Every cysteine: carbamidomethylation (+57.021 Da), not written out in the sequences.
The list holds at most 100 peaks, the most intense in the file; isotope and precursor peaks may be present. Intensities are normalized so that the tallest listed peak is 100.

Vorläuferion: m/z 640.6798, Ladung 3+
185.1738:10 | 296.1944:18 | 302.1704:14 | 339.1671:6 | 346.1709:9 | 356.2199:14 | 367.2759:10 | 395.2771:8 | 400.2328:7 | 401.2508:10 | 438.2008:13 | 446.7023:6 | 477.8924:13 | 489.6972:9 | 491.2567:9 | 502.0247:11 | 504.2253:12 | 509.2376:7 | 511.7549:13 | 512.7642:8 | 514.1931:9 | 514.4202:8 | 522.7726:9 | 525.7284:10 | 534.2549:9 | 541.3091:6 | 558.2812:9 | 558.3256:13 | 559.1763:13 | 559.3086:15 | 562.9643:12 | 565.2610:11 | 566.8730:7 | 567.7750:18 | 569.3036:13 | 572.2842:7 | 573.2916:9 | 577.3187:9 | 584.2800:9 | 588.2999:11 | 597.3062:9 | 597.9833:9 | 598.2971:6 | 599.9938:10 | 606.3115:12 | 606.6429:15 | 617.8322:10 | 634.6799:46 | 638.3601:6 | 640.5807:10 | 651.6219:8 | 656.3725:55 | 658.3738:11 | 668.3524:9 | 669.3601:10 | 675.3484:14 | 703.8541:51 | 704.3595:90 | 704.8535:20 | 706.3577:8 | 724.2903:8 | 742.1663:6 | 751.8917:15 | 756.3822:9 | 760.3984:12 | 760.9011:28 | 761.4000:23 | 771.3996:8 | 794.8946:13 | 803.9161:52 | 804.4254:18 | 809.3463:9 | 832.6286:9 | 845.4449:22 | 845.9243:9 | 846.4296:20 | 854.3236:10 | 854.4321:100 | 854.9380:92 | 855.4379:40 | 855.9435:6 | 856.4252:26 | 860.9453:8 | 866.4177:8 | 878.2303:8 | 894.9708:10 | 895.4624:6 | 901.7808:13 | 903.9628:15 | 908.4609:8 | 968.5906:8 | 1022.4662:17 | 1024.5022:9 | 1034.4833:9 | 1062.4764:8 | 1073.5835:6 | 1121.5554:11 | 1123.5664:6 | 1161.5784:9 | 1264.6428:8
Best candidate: LVTSIGDIVNHDPIVGDR
Assignment confidence: 0.99
Not ruled out: none
Error: +3.3 ppm
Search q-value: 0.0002
Neutral mass: 1919.018 Da
Stretches of unproven order: P13-R18
Peak identities:
  854.43 y16^2
  854.94 y16^2 M+1
  656.37 y6
  803.92 y15^2
  703.85 y13^2
  634.68 parent-H2O^3
  855.44 y16^2 M+2
  845.44 y16-H2O^2
  296.19 b3-H2O
  751.89 y14-NH3^2
  903.96 y17^2
  675.35 y12^2
  302.17 int TSI
  511.75 y9^2
  794.89 y15-H2O^2
  760.40 y14^2
  1121.56 y10
  617.83 y11^2
  894.97 y17-H2O^2
  668.35 b7-H2O
  845.92 y16-NH3^2
  1264.64 b12
  771.40 y7
  908.46 y8
  638.36 y6-H2O
  855.94 y16^2 M+3
  541.31 y5-H2O

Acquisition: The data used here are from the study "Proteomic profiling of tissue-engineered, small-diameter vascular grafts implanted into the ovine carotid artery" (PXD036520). The sample material stems from Ovis aries. Digestion was done with trypsin. Source instrument: timsTOF Pro.